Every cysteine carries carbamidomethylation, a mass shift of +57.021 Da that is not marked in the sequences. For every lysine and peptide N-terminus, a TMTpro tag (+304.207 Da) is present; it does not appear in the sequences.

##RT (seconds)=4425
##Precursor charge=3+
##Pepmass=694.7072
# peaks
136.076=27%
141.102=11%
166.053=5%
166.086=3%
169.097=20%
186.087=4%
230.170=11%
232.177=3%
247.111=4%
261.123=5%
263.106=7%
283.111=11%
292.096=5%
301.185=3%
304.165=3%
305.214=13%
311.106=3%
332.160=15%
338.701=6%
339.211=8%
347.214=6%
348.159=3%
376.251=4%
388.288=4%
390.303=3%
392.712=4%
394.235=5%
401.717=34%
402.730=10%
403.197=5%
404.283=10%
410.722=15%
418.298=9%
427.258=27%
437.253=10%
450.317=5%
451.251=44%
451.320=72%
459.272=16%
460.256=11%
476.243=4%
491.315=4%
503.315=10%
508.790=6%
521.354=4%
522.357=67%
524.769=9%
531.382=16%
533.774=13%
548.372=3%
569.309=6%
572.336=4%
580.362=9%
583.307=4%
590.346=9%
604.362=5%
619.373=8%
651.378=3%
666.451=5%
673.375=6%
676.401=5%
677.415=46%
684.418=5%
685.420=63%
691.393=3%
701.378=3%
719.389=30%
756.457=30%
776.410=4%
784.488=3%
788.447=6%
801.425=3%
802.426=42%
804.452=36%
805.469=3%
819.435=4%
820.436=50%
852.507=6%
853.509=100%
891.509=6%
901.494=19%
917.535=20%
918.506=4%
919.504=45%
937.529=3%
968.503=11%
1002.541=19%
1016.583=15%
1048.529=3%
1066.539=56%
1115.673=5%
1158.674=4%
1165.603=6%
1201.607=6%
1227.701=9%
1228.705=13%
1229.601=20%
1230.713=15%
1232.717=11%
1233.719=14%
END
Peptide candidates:
1. PTSETVM[Oxidation]YPAYAK, probability 0.99
Modifications: oxidation on M7
Monoisotopic mass: 2081.1000 Da
Precursor error: -0.1 ppm
Backbone bonds with an ion: 11 of 12
Source protein: Bifunctional glutamate/proline--tRNA ligase (EPRS1, P07814)
Residues: 1120-1132
Measured neutral mass: 2081.100 Da
Residues the ladder does not order: P1-T2
Marked peaks: 136.076 [imm Y], 141.102 [int PA-CO], 169.097 [int PA], 247.111 [int VM[Oxidation]], 261.123 [int YP], 283.111 [int M[Oxidation]Y-CO], 305.214 [whole tag], 311.106 [int M[Oxidation]Y], 332.160 [int YPA], 348.159 [int TVM[Oxidation]], 403.197 [int PAYA], 427.258 [y5++], 451.320 [y1], 503.315 [b2], 508.790 [y6++], 522.357 [y2], 572.336 [b3-H2O], 590.346 [b3], 673.375 [prec-CH4SO+++], 685.420 [y3], 691.393 [a4], 701.378 [b4-H2O], 719.389 [b4], 756.457 [y4], 802.426 [b5-H2O], 820.436 [b5], 853.509 [y5], 891.509 [a6], 901.494 [b6-H2O], 919.504 [b6], 1002.541 [b7-CH4SO], 1048.529 [b7-H2O], 1066.539 [b7], 1165.603 [b8-CH4SO], 1201.607 [a8], 1229.601 [b8]

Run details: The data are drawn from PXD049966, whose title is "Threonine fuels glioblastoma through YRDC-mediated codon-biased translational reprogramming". In terms of species, the sample is from Homo sapiens. The sample: strain: GSC456; material: glioblastoma stem cells; health: glioblastoma; fraction: 04. Peptides were produced with trypsin as the protease. Instrument: Orbitrap Fusion Lumos; fragmentation: HCD.